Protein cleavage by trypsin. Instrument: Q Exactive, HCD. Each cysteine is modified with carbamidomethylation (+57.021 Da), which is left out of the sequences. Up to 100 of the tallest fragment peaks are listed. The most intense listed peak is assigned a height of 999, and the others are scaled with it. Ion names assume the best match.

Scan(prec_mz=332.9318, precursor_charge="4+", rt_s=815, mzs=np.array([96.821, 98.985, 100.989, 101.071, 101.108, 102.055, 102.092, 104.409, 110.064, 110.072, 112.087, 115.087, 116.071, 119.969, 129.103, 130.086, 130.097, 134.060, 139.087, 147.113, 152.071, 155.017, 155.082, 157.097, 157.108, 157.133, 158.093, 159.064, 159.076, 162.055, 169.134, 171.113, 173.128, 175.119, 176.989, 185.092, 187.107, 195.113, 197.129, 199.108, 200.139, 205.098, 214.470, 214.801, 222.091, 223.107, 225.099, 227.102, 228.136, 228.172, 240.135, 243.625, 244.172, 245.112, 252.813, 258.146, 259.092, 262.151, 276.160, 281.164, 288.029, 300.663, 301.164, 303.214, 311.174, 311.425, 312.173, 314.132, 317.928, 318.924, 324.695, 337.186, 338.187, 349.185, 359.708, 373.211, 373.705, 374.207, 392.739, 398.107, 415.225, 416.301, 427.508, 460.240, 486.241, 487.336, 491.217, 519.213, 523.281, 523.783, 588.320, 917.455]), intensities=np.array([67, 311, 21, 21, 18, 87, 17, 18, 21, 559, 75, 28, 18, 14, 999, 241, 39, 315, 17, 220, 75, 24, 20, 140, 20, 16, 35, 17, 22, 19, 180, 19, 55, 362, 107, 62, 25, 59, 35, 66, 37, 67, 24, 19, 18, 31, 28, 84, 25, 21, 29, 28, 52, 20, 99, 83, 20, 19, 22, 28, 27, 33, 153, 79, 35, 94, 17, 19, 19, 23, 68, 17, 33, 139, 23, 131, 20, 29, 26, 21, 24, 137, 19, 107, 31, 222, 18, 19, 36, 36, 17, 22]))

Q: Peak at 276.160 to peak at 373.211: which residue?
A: Gap: 97.051 | Match: proline (P) | Residue mass: 97.053

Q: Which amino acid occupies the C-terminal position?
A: K, lysine.

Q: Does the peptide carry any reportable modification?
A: No.

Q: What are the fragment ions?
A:
y1 147.113
y2 276.160
y3 373.211
y3++ 187.107
y4 460.240
y8 917.455
y9++ 523.281
y9+++ 349.185
y11++++ 311.174
b2 185.092
y1-H2O 129.103
y1-NH3 130.086
y2-H2O 258.146
b5-H2O++ 262.151
a2 157.097
imm K 101.108
imm E 102.055
y9++ 13C 523.783

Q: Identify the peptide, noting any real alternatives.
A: SPVKEEAKSPEK
Confidence: 99%